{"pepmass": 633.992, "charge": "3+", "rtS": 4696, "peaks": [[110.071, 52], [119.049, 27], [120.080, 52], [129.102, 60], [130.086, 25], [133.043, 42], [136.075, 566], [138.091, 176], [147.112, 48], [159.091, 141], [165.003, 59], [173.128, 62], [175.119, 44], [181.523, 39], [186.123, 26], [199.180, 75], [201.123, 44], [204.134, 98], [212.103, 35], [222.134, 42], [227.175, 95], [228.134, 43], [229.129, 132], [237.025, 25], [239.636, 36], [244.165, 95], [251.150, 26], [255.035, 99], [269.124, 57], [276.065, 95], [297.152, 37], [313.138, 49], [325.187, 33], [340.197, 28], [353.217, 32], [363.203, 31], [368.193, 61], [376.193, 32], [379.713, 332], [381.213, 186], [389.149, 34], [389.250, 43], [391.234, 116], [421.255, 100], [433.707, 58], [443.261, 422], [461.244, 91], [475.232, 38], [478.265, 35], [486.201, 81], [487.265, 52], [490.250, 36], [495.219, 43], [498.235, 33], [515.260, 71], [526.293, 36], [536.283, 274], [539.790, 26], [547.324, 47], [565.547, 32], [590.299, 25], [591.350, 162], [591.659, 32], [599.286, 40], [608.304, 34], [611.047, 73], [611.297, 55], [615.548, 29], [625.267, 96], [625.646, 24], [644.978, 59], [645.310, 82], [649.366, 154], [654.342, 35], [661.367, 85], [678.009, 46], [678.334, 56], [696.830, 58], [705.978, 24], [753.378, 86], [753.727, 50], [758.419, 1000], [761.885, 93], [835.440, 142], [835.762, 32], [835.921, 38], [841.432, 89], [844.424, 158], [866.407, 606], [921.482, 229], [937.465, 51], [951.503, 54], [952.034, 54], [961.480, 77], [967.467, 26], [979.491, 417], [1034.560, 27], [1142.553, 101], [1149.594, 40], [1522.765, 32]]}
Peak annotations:
y1 +K: 147.112
y2 +P: 244.165
y3 +F: 391.234
y5 +GV: 547.324
y6 +N: 661.367
y7 +P: 758.419
y7(2+): 379.713
y8 +Y: 921.482
y8(2+): 461.244
y9 +L: 1034.560
y10 +D: 1149.594
b4: 381.213
b5 +P: 478.265
b6 +I: 591.350
b8 +C[+57.0215]D: 866.407
b9 +L: 979.491
b10 +Y: 1142.553
y1-H2O: 129.102
y1-NH3: 130.086
y15-H2O(2+): 844.424
b4-H2O: 363.203
b9-H2O: 961.480
a4: 353.217
internal PN: 212.103
internal PNG: 269.124
internal C[+57.0215]D: 276.065
internal PNGV: 368.193
internal IC[+57.0215]D: 389.149
internal PIC[+57.0215]D: 486.201
internal PNGVF: 515.260
internal PIC[+57.0215]DL: 599.286
imm(F): 120.080
imm(C(cam)): 133.043
imm(Y): 136.075
Putative peptide: PPSVPIC[+57.0215]DLYPNGVFPK
Certainty: secure
Modified residues: carbamidomethylation on C7
Protein's organism: Homo sapiens
Measured neutral mass: 1898.954 Da
Peptide ends: one end was not made by the enzyme
Order taken from the database: P1-V4, G13-V14

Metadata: Taxonomy: Homo sapiens. Conditions of this sample: strain: K562; material: whole cells; treatment: in vivo crosslinking with DSBSO; dose: 2 mM DSBSO; extract: DBCO bead affinity enrichment of crosslinked peptides, size exclusion fractionation; fraction: SEC fraction 9. Protease for the digest: trypsin. Instrument: Orbitrap Eclipse (fragmentation by HCD).